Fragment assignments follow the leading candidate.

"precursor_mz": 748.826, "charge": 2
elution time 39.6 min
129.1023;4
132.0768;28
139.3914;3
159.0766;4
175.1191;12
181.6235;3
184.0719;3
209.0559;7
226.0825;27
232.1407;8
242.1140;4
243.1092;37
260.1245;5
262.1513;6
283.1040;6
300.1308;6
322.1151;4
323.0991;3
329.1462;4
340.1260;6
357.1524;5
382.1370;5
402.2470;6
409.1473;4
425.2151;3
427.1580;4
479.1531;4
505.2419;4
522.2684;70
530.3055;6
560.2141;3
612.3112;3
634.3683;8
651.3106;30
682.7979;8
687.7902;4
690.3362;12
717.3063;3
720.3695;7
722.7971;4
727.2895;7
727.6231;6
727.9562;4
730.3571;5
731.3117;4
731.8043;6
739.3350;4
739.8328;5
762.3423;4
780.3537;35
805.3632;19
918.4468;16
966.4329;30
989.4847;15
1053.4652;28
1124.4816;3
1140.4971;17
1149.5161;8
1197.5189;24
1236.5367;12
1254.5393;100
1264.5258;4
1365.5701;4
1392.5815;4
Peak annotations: 175.1191 = y1, 262.1513 = y2, 425.2151 = y3, 522.2684 = y4, 651.3106 = y5, 780.3537 = y6, 966.4329 = y7, 1053.4652 = y8, 1140.4971 = y9, 1197.5189 = y10, 1254.5393 = y11, 243.1092 = b2, 300.1308 = b3, 357.1524 = b4, 505.2419 = y4-NH3, 762.3423 = y6-H2O, 1236.5367 = y11-H2O, 1365.5701 = y12-NH3, 682.7979 = y12-H2O++, 226.0825 = b2-NH3, 283.1040 = b3-NH3, 340.1260 = b4-NH3, 427.1580 = b5-NH3
Proposed peptide: NQGGSSWEEPYSR
Certainty: 0.99
Mods: none | Elemental formula: C63H89N19O24 | Share of listed intensity explained: 65% | Backbone bonds with an ion: 11 of 12

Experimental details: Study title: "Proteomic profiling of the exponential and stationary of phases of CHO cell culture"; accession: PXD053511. Source species: Cricetulus griseus. Sample details: strain: CHO-K1GS (non-antibody producing); material: cell pellet; medium: CD FortiCHO with 4 mM L-glutamine; treatment: cycloheximide before harvest; dose: 100 µg/ml for 5 min; time: 96 h (exponential phase). Cleaved with trypsin. Instrument: Orbitrap Eclipse; fragmentation: HCD.